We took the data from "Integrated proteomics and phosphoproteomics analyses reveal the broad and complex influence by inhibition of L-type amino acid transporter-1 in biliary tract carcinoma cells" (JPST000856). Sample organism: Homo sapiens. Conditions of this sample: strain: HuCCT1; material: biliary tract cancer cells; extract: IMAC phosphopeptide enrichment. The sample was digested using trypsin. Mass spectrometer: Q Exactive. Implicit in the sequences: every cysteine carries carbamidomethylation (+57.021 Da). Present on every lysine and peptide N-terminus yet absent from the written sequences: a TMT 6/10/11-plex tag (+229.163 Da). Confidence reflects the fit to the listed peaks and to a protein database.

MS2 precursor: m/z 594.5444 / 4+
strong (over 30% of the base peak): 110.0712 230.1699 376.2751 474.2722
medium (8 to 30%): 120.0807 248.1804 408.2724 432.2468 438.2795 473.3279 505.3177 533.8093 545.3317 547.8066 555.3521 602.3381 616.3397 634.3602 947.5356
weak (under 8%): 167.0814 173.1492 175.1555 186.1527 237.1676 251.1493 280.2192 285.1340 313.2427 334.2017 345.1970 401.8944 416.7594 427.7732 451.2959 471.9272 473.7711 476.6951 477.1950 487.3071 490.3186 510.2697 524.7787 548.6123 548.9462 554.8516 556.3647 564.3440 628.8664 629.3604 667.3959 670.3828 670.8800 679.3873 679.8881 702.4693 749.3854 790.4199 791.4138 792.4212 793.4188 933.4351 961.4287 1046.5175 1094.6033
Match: KMNDFHIS(+79.97)DDEEK
Assignment confidence: 99%
Calculated monoisotopic mass: 2374.1485 Da; Share of listed intensity explained: 62%; Bond coverage: 8 of 12; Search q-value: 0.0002; Source protein: Microtubule-associated protein 9 (MAP9, Q49MG5)
Peak identities:
H immonium	110.0712
F immonium	120.0807
tag ion	230.1699
int HI	251.1493
int FH	285.1340
y1	376.2751
b3++	416.7594
b4++	474.2722
y2-H2O	487.3071
y2	505.3177
b5++	547.8066
b6++	616.3397
y3	634.3602
y4	749.3854
y6-H3PO4	933.4351
b4	947.5356
y7-H3PO4	1046.5175
b5	1094.6033